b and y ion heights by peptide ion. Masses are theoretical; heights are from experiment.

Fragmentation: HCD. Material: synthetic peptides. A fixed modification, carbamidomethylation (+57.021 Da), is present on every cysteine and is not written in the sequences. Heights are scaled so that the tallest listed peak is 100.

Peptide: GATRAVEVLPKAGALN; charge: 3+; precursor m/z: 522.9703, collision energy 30
129.066	1	b2
133.061	64	y1
230.114	1	b3
246.145	5	y2
278.664	1	b6 2+
317.182	1	y3
335.698	19	y7 2+
343.185	8	b7 2+
386.215	2	b4
392.240	3	y8 2+
392.719	9	b8 2+
445.241	5	y5
449.261	1	b9 2+
457.252	2	b5
497.788	1	b10 2+
556.320	9	b6
573.336	4	y6
597.354	2	b12 2+
625.864	2	b13 2+
669.399	1	y13 2+
670.388	100	y7
685.363	56	b7
717.925	2	b15 2+
719.922	2	y14 2+
783.472	7	y8
784.431	85	b8
882.541	2	y9
897.515	54	b9
994.568	1	b10
1011.583	6	y10
1122.663	1	b11

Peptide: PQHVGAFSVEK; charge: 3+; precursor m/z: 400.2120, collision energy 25
147.113	65	y1
182.092	8	b3 2+
226.119	15	b2
231.627	14	b4 2+
231.632	14	y4 2+
260.137	55	b5 2+
276.155	29	y2
295.656	39	b6 2+
305.166	23	y5 2+
363.178	100	b3
369.190	8	b7 2+
369.195	8	y7 2+
375.224	22	y3
412.706	22	b8 2+
418.729	11	y8 2+
462.256	80	y4
487.259	8	y9 2+
519.267	18	b5
551.288	9	y10 2+
590.305	43	b6
609.324	60	y5
680.361	27	y6
737.373	87	b7
737.383	87	y7
824.405	15	b8
836.451	11	y8

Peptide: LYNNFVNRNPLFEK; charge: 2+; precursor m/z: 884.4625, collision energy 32
147.113	49	y1
276.155	56	y2
277.155	40	b2
391.198	9	b3
423.224	84	y3
505.241	6	b4
568.286	54	b9 2+
616.812	31	b10 2+
633.361	60	y5
673.354	10	b11 2+
689.367	9	y11 2+
746.389	43	y12 2+
746.888	33	b12 2+
747.404	12	y6
827.920	28	y13 2+
903.505	9	y7
1017.548	45	y8
1021.521	22	b8
1116.616	41	y9
1135.564	100	b9
1232.617	9	b10
1263.684	19	y10
1345.701	58	b11
1377.727	19	y11
1491.770	19	y12
1492.770	31	b12
1621.812	11	b13

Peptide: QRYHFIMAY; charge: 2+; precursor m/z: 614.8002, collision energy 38
182.081	38	y1
253.118	14	y2
285.167	5	b2
293.148	45	b4 2+
366.682	55	b5 2+
423.224	15	b6 2+
448.230	6	b3
488.745	4	b7 2+
585.289	100	b4
732.358	49	b5
845.442	15	b6
976.482	5	b7

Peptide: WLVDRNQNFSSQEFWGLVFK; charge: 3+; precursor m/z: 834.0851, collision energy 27
147.113	15	y1
294.181	41	y2
300.171	53	b2
393.250	25	y3
399.239	7	b3
448.755	6	y7 2+
506.334	8	y4
513.759	17	b8 2+
514.266	12	b4
563.355	44	y5
587.294	22	b9 2+
620.822	7	y10 2+
630.810	12	b10 2+
738.355	11	b12 2+
749.434	43	y6
784.410	9	b6
802.876	20	b13 2+
876.410	8	b14 2+
896.503	57	y7
912.469	16	b7
969.450	7	b15 2+
993.995	10	y16 2+
1025.546	51	y8
1051.508	26	y17 2+
1101.042	100	y18 2+
1153.604	23	y9
1157.584	30	y19 2+
1173.580	23	b9
1240.636	39	y10
1260.612	13	b10
1327.668	43	y11
1347.644	5	b11
1474.737	8	y12

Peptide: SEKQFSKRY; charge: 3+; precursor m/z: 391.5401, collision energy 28
182.081	1	y1
217.082	14	b2
233.642	1	y3 2+
237.121	1	b4 2+
277.158	4	y4 2+
310.656	1	b5 2+
338.182	6	y2
345.177	3	b3
350.692	5	y5 2+
354.172	1	b6 2+
414.722	11	y6 2+
466.277	16	y3
473.235	8	b4
478.769	100	y7 2+
496.270	1	b8 2+
543.291	29	y8 2+
553.309	25	y4
620.304	2	b5
700.378	19	y5
828.436	14	y6

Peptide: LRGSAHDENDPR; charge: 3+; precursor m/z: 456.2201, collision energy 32
175.119	12	y1
272.172	100	y2
311.675	13	b6 2+
369.188	34	b7 2+
433.709	16	b8 2+
485.283	13	b5
490.731	13	b9 2+
548.244	42	b10 2+
737.369	9	b7

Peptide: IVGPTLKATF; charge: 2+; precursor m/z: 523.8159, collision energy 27
166.086	12	y1
213.160	45	b2
267.134	4	y2
270.181	9	b3
338.171	1	y3
340.703	1	y6 2+
389.229	18	y7 2+
390.753	1	b8 2+
417.740	15	y8 2+
441.276	1	b9 2+
466.266	9	y4
467.274	8	y9 2+
468.282	1	b5
579.350	6	y5
581.366	1	b6
680.398	7	y6
709.461	1	b7
777.451	12	y7
780.498	3	b8
834.472	100	y8
881.545	6	b9
933.540	11	y9

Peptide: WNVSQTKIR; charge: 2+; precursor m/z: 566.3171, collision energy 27
175.119	16	y1
288.203	11	y2
301.130	79	b2
323.206	1	y5 2+
366.722	7	y6 2+
400.198	19	b3
416.256	21	y7 2+
473.277	38	y8 2+
479.261	3	b8 2+
487.230	3	b4
517.346	14	y4
615.289	1	b5
645.404	18	y5
732.436	100	y6
831.505	68	y7
844.431	1	b7
945.548	25	y8
957.515	16	b8

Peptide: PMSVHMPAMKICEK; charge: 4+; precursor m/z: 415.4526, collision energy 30
147.113	21	y1
229.101	15	b2
276.634	82	b5 2+
316.133	22	b3
326.170	21	y8 3+
339.186	9	y5 2+
342.154	10	b6 2+
404.706	10	y6 2+
415.201	31	b4
415.536	14	y10 3+
426.199	7	b8 2+
436.186	53	y3
440.225	23	y7 2+
477.570	9	y12 3+
488.751	100	y8 2+
521.250	4	y13 3+
549.270	49	y4
552.260	55	b5
554.272	12	y9 2+
622.801	9	y10 2+
677.365	34	y5
683.300	12	b6
715.851	11	y12 2+
808.406	38	y6
851.390	4	b8
879.443	36	y7
976.495	28	y8
982.431	2	b9
1107.536	4	y9

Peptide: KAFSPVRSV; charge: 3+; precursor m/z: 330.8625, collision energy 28
118.086	7	y1
200.139	9	b2
266.150	5	b5 2+
279.174	31	y5 2+
347.208	29	b3
361.219	83	y3
434.240	48	b4
460.288	100	y4
531.293	6	b5
557.341	65	y5